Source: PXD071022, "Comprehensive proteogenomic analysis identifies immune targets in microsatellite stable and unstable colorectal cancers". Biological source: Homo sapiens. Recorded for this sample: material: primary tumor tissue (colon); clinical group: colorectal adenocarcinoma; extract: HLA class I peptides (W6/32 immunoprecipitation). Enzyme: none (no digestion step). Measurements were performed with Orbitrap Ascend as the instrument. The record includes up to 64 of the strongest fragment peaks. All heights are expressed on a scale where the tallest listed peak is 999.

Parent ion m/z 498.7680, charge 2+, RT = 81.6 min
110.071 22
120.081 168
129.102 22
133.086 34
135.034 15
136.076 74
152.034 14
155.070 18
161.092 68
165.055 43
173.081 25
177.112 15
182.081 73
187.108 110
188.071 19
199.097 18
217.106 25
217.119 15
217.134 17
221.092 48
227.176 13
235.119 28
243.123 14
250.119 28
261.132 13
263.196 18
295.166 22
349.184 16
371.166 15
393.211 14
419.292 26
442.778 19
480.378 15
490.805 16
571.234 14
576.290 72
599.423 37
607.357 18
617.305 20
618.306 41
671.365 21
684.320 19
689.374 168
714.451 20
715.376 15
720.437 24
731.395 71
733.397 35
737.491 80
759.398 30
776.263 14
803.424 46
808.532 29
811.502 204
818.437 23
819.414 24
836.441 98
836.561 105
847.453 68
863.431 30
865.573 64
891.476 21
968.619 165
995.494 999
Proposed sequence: HPNLNLFAA (confident, 98%)
Theoretical neutral mass: 995.5189 Da | Error: +2.6 ppm | Explained intensity: 20% | Bonds covered: 4 of 8 | From protein: Coatomer subunit alpha (COPA, P53621) | Location: 300-308 | Precursor neutral mass: 995.521 Da
Explained peaks: 120.081 is Imm-F, 689.374 is b6, 836.441 is b7, 576.290 is b5, 161.092 is y2, 235.119 is b2, 217.106 is b2-H2O, 819.414 is b7-NH3, 818.437 is b7-H2O, 110.071 is Imm-H, 671.365 is b6-H2O